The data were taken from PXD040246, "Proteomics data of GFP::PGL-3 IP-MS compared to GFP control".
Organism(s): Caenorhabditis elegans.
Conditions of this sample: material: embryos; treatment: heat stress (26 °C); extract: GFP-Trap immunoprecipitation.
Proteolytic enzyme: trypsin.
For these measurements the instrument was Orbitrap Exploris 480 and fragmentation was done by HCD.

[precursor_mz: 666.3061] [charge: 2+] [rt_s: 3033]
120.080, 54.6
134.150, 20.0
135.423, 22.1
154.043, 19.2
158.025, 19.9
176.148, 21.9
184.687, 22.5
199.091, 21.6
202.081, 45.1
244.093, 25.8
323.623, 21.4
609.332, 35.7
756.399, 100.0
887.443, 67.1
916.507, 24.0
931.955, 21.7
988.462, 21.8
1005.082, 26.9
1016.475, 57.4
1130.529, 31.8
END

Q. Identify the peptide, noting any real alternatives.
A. NSNEMFSIFSR (99%)

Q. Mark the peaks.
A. imm. F (120.08), b2 (202.08), int(NE) (244.09), y5 (609.33), y6 (756.40), y7 (887.44), y8 (1016.48), y9 (1130.53)